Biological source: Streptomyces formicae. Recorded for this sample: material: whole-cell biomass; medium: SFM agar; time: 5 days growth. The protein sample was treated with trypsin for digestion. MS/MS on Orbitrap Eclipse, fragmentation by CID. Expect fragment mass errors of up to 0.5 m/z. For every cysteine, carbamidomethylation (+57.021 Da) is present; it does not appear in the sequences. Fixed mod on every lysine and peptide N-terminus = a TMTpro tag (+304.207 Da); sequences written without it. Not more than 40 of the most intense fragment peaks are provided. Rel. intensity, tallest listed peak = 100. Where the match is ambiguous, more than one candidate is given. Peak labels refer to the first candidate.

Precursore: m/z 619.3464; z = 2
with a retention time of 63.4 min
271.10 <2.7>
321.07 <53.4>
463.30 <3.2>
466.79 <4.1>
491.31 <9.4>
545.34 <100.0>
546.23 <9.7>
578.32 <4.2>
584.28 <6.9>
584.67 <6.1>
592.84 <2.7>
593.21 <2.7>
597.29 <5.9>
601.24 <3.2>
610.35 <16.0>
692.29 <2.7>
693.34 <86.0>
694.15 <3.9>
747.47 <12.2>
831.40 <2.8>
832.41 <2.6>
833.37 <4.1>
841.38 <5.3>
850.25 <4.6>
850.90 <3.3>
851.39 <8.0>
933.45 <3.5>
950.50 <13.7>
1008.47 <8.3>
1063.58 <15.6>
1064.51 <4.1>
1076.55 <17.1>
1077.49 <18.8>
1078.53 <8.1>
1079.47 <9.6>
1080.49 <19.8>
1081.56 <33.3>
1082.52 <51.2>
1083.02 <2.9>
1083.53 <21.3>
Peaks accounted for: 271.10 [y2-NH3], 463.30 [a1], 491.31 [b1], 545.34 [y5], 546.23 [y5 iso1], 578.32 [b2], 610.35 [precursor-H2O^2], 693.34 [b3], 694.15 [b3 iso1], 747.47 [y7], 833.37 [b5-H2O], 851.39 [b5], 933.45 [b6-NH3], 950.50 [b6], 1063.58 [b7], 1064.51 [b7 iso1]
Best candidate: WSDGTVLR (confidence 99%)
Explained intensity: 50%; Bond coverage: 6 of 7; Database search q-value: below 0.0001; Source protein: Putative secreted protease (KY5_3060c, A0A291Q939); Position in protein: 711-718; Organism: Streptomyces formicae; Measured neutral mass: 1236.678 Da; Order not shown by the fragments: G4-T5